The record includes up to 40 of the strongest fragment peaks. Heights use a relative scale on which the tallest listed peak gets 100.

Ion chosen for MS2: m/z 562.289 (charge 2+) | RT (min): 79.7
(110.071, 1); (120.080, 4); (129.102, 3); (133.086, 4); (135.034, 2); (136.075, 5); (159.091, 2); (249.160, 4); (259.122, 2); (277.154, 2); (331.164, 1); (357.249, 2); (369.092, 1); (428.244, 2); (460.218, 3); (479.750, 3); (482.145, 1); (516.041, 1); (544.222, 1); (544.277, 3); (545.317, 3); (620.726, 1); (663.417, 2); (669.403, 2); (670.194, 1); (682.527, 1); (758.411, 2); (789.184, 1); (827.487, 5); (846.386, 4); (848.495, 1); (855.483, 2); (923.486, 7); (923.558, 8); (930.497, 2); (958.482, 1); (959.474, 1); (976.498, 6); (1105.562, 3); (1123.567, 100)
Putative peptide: AEARKIWCF
ID confidence: 0.90
Modifications: none | Monoisotopic mass: 1122.5644 Da | Share of listed intensity explained: 64% | Cleavages seen: 4 of 8 | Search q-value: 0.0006 | Taxon: Homo sapiens
Peaks accounted for: p at 1123.567; y7 at 923.486; a7 at 827.487; imm F at 120.080; b8(2+) at 479.750; b6 at 669.403; b7 at 855.483; a8 at 930.497; imm W at 159.091; b7(2+) at 428.244; b8 at 958.482

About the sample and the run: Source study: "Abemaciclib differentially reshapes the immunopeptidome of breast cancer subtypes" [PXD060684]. Sample origin: Homo sapiens. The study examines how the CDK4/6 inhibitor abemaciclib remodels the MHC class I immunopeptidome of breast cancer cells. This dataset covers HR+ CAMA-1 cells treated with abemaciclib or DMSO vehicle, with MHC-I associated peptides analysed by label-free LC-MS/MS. Which protease was used? None; the peptides were measured undigested. MS used: LTQ FT.